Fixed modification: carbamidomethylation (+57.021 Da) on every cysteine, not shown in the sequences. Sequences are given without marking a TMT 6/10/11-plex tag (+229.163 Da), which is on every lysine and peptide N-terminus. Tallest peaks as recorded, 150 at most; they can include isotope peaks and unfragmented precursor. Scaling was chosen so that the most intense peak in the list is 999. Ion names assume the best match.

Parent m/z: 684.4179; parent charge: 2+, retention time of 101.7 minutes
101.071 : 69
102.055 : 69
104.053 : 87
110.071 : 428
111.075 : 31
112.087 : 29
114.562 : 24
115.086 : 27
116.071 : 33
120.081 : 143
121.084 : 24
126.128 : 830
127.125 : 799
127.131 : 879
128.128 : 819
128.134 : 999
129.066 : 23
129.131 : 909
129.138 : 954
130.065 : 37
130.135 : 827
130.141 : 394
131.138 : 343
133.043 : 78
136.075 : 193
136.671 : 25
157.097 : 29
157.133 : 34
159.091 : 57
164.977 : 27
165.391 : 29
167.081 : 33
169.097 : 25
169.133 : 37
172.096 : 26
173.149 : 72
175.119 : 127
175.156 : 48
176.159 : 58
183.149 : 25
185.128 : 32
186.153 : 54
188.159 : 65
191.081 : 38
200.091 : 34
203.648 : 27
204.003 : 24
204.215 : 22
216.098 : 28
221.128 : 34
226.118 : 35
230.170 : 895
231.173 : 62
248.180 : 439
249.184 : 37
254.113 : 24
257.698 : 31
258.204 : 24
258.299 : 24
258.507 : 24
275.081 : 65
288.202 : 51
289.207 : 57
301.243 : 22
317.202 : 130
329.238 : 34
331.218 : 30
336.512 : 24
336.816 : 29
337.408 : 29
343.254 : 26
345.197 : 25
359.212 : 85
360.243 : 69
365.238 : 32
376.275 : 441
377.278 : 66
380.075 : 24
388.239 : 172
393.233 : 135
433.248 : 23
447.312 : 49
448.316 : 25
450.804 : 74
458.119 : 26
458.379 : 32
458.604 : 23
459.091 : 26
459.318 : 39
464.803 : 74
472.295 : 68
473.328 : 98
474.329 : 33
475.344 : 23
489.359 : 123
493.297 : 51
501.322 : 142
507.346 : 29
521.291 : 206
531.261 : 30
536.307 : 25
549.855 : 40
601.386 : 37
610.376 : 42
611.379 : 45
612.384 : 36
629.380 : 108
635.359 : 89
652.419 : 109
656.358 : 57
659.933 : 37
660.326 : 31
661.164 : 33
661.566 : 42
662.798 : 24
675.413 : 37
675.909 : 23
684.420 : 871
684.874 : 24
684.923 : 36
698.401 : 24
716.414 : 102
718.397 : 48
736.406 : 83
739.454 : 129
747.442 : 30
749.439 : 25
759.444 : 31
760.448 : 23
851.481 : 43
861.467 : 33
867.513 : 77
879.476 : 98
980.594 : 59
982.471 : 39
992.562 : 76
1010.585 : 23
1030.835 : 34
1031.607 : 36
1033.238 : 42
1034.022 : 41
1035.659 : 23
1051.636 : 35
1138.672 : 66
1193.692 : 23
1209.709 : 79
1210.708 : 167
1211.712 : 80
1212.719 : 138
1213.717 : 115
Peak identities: y1 +K 376.28, y2 +L 489.36, y3 +Y 652.42, y4 +S 739.45, y5 +Q 867.51, y6 +L 980.59, y7 +A 1051.64, b1 +S 317.20, b2 +A 388.24, b3 +L 501.32, b4 +Q 629.38, b5 +S 716.41, b6 +Y 879.48, b7 +L 992.56, b5-H2O 698.40, b6-H2O 861.47, a1 289.21, a2 360.24, a3 473.33, a4 601.39, a6 851.48, parent-H2O²⁺ 675.41, parent²⁺ 684.42, immonium Q 101.07, immonium Y 136.08, intact tag 230.17, reporter ion 126.13, reporter ion 127.13, reporter ion 127.13, reporter ion 128.13, reporter ion 128.13, reporter ion 129.13, reporter ion 129.14, reporter ion 130.14, reporter ion 130.14, reporter ion 131.14, intact tag+i 231.17, y1+i 377.28, a3+i 474.33, parent-H2O²⁺+i 675.91, parent²⁺+i 684.92
Proposed sequence: SALQSYLK (99%)
Modified residues: only the fixed ones; Chemical formula: C57[13C]8H108N12[15N]2O17; Calculated monoisotopic mass: 1366.8226 Da; Precursor error: -1.0 ppm; Bond coverage: 7 of 7; Source protein: Transcription termination factor 2 (Ttf2, Q5NC05); Species: Mus musculus; Observed mass: 1366.821 Da; Residues whose order the peaks leave open: none

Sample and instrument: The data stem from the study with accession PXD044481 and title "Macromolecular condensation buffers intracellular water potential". This sample is of Mus musculus origin. Conditions of this sample: material: primary lung fibroblasts; tmt channels: control, hypoosmotic, hyperosmotic, low temperature, high temperature (duplicates) mixed in one run. The peptides come from proteins digested with trypsin. MS instrument: Q Exactive | fragmentation: HCD.